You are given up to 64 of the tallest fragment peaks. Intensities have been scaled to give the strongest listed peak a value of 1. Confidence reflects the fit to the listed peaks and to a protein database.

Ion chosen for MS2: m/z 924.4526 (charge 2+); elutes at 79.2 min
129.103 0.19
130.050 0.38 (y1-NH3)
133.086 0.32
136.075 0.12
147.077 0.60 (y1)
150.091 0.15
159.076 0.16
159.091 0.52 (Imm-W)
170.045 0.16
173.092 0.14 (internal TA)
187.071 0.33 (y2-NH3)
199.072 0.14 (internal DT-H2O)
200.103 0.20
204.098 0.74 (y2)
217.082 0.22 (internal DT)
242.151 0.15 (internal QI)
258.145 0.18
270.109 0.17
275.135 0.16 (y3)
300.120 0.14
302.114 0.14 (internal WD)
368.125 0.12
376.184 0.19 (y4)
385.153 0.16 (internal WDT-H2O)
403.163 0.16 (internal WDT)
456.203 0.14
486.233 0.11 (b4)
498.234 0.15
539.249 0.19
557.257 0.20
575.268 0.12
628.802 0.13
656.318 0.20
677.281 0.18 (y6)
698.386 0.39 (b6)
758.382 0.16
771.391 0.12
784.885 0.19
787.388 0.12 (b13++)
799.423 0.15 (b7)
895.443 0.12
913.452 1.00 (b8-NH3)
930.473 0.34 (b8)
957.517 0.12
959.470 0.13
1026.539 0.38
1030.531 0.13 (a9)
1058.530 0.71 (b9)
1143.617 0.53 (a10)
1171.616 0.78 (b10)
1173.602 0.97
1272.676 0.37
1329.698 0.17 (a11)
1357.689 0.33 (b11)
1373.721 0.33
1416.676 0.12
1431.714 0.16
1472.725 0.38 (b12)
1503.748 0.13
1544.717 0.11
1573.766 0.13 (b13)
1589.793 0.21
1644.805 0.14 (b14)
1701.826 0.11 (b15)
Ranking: {"VDDRLVTMQIWDTAGQ": "99%"}
Calculated mass: 1846.8883 Da
Precursor error: +1.2 ppm
Bond coverage: 11 of 15
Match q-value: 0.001
From protein: Ras-related protein Rab-7a (RAB7A, P51149)
Location: 52-67
Measured neutral mass: 1846.891 Da

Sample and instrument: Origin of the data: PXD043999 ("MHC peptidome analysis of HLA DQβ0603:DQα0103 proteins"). Taxonomy: Homo sapiens. Sample conditions: material: EBV-transformed B cell line, HLA-DQ peptidome. Protease treatment was omitted before the peptides were measured. Instrument and fragmentation method: Q Exactive, HCD.